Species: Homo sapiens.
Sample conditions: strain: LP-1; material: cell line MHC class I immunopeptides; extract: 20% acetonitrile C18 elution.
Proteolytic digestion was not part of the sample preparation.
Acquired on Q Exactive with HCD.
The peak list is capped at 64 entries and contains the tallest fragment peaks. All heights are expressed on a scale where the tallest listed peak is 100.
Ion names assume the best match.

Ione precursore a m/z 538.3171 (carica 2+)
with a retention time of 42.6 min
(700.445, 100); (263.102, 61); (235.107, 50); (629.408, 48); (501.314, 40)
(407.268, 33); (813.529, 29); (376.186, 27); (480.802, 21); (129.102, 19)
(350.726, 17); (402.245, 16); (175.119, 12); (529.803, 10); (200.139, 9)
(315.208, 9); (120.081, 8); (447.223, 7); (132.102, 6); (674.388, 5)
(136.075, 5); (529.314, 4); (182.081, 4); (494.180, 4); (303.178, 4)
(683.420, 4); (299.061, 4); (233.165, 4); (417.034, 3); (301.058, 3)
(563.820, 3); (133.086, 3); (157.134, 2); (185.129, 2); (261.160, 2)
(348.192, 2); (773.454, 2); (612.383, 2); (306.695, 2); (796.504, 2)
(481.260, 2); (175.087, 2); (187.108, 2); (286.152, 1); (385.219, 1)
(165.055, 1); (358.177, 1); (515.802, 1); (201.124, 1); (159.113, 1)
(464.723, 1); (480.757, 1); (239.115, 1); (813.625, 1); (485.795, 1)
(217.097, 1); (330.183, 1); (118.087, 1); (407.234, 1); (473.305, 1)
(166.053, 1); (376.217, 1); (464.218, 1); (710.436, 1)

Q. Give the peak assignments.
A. 120.081 -> imm F; 157.134 -> int. IA-CO; 175.119 -> y(1); 185.129 -> int. IA; 200.139 -> int. AK; 233.165 -> int. FI-CO; 235.107 -> a(2); 261.160 -> int. FI; 263.102 -> b(2); 286.152 -> y(2)-NH3; 303.178 -> y(2); 306.695 -> y(5)-NH3^2+; 315.208 -> y(5)^2+; 348.192 -> a(3); 350.726 -> y(6)^2+; 358.177 -> b(3)-H2O; 376.186 -> b(3); 385.219 -> y(3)-NH3; 402.245 -> y(3); 407.268 -> y(7)^2+; 447.223 -> b(4); 480.802 -> y(8)^2+; 501.314 -> y(4); 529.314 -> precursor-H2O^2+; 529.803 -> precursor-NH3^2+; 612.383 -> y(5)-NH3; 629.408 -> y(5); 674.388 -> b(6); 683.420 -> y(6)-NH3; 700.445 -> y(6); 773.454 -> b(7); 796.504 -> y(7)-NH3; 813.529 -> y(7)

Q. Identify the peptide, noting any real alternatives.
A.
- DFIAKVVQR (confidence 99%)

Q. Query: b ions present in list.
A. b2, b3, b4, b6 and b7.

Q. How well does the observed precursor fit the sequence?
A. The calculated m/z equals 538.3166; accordingly, the error equals +1.0 ppm.

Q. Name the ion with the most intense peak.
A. m/z 700.445 is identified as y(6), representing the last 6 residues (AKVVQR), charge 1+.